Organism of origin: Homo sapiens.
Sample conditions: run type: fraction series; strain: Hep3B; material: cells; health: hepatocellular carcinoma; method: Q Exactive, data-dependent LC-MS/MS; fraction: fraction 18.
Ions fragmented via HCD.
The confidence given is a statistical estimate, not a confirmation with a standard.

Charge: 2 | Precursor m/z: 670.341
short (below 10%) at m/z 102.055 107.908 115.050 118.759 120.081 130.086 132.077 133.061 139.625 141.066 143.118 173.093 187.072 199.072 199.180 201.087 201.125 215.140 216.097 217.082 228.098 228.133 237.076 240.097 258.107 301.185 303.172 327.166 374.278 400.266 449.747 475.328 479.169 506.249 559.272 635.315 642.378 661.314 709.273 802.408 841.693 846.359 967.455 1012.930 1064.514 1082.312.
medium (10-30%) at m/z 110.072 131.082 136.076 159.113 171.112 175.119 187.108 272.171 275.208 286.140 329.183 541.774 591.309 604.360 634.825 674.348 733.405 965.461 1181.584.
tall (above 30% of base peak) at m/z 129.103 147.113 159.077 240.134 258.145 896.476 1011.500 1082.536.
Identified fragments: 147.113 (y1 +K), 275.208 (y2 +K), 374.278 (y3 +V), 475.328 (y4 +T), 604.360 (y5 +E), 733.405 (y6 +E), 896.476 (y7 +Y), 1011.500 (y8 +D), 506.249 (y8^2), 1082.536 (y9 +A), 541.774 (y9^2), 1181.584 (y10 +V), 591.309 (y10^2), 634.825 (y11^2 +S), 159.077 (b2 +AS), 258.145 (b3 +V), 329.183 (b4 +A), 129.103 (y1-H2O), 130.086 (y1-NH3), 1064.514 (y9-H2O), 141.066 (b2-H2O), 240.134 (b3-H2O), 131.082 (a2), 143.118 (VA-CO internal), 159.113 (SV-CO internal), 171.112 (VA internal), 187.072 (AD internal), 187.108 (SV internal), 201.125 (TV internal), 286.140 (VAD internal), 102.055 (immonium E), 136.076 (immonium Y)
Matches:
1. ASVADYEETVKK (confidence 0.99)
PTMs: none
Intensity explained: 77%
Order taken from the database: none